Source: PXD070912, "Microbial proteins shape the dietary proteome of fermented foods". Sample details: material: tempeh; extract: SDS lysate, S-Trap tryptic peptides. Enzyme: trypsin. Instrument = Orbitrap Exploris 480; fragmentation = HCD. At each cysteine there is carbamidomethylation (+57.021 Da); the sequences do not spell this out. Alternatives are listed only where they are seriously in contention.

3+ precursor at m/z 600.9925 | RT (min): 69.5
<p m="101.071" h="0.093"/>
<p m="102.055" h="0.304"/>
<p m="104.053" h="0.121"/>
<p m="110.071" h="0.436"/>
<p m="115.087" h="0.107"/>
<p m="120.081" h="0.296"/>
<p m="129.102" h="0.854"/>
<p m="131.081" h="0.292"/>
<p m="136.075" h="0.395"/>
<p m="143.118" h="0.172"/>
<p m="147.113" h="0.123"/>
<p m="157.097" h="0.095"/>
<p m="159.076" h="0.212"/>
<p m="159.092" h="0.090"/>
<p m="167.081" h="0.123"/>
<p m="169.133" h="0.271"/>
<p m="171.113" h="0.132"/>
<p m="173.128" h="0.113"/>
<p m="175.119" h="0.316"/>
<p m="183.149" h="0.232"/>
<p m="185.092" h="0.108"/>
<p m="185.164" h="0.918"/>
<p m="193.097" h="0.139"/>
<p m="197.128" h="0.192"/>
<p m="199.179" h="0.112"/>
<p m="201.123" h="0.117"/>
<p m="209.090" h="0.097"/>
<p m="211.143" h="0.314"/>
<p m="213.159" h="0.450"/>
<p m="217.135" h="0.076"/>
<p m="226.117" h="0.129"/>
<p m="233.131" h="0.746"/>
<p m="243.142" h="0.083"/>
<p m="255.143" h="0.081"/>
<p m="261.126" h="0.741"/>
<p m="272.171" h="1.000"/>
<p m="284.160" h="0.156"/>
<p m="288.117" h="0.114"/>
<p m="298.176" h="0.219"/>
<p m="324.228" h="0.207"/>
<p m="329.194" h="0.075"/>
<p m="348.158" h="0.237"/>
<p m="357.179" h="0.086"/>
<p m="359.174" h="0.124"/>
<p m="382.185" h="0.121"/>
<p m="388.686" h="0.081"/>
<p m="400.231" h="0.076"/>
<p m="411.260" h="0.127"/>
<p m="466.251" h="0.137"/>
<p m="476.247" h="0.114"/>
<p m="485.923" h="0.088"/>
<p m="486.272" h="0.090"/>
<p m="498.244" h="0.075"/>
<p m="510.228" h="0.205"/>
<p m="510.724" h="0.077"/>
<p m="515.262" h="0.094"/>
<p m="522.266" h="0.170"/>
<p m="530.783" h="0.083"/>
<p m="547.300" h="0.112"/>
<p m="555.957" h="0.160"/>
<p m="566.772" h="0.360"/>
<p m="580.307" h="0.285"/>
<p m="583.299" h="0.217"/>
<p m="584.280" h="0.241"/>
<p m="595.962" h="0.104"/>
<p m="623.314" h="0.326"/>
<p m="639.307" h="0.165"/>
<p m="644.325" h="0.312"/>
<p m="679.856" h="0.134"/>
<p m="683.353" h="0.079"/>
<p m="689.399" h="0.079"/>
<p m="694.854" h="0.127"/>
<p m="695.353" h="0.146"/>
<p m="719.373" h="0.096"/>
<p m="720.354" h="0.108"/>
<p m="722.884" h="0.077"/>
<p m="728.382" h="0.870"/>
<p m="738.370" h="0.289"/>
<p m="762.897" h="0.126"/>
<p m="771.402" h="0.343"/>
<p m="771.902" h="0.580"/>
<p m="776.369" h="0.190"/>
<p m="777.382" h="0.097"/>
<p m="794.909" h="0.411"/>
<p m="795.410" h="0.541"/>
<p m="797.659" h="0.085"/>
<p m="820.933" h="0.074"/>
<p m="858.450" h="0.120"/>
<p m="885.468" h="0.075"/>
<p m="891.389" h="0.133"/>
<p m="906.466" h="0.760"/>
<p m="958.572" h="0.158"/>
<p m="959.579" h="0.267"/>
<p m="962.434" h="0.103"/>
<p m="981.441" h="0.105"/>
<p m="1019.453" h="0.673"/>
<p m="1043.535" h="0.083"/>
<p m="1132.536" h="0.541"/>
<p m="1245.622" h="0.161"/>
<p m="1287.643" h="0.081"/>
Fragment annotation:
y1 175.119
y4 476.247
y6 738.370
y8 906.466
y9 1043.535
y9^2 522.266
y11 1287.643
y11^2 644.325
y12^2 694.854
y14^2 794.909
b2 213.159
a2 185.164
int. PFH 382.185
immonium E 102.055
immonium H 110.071
immonium F 120.081
immonium Y 136.075
y12^2 isotope 695.353
y14^2 isotope 795.410
Top candidate: VIISTPFHPAYVTAER
Posterior probability: 90%
Runners-up: VLISTPFHPAYVTAER 5%
I/L variants: identical fragment masses.
Calculated monoisotopic mass: 1799.9570 Da
Mass error: -0.7 ppm
Bonds covered: 8 of 15
Precursor neutral mass: 1799.956 Da
Peptide ends: one end was not made by the enzyme